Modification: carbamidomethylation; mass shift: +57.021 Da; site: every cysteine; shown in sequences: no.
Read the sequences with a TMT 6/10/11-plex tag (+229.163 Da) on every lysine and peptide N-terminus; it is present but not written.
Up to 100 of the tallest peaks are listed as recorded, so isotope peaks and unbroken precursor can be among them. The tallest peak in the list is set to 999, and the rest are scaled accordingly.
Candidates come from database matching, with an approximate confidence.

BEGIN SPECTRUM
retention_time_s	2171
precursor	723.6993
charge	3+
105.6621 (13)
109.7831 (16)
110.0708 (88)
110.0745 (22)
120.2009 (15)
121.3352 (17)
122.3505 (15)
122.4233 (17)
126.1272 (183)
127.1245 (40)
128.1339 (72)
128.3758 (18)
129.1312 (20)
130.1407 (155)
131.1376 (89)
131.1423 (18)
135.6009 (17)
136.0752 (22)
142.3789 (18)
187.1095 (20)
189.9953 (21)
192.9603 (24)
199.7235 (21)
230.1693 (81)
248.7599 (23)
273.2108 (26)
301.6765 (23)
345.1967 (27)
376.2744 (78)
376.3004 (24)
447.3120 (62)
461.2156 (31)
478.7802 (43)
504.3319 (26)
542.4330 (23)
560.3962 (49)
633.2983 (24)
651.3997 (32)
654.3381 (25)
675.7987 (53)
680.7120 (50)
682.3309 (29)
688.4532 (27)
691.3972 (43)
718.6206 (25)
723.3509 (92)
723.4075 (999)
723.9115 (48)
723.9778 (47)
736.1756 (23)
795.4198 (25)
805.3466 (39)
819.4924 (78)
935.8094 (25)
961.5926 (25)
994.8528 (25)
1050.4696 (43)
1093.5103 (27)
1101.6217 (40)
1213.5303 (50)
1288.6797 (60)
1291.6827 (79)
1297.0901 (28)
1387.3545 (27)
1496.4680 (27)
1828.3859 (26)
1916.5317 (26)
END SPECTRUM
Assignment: ETCGSGTQYHMQLAK
Conf.: 0.99
Modified residues: only the fixed ones; Precursor error: +0.0 ppm; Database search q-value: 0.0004; From protein: Vacuolar protein-sorting-associated protein 36 (VPS36, A0ABI7Y0K7); Position in protein: 233-247; Species: Felis catus; Observed mass: 2168.076 Da; Residues whose order the peaks leave open: E1-Q8
Annotation: [(110.0708, "immonium H"), (126.1272, "tag reporter"), (127.1245, "tag reporter"), (128.1339, "tag reporter"), (129.1312, "tag reporter"), (130.1407, "tag reporter"), (131.1376, "tag reporter"), (131.1423, "tag reporter"), (136.0752, "immonium Y"), (230.1693, "whole tag"), (376.2744, "y1"), (447.3120, "y2"), (478.7802, "y6++"), (560.3962, "y3"), (675.7987, "b10++"), (688.4532, "y4"), (805.3466, "b12++"), (819.4924, "y5"), (1050.4696, "b8"), (1213.5303, "b9")]

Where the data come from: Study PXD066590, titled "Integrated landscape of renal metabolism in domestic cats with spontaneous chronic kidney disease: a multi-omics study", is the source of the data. The specimen is from Felis catus. Sample conditions: material: kidney medulla. The protease used was trypsin. Acquisition was done on Orbitrap Fusion Lumos.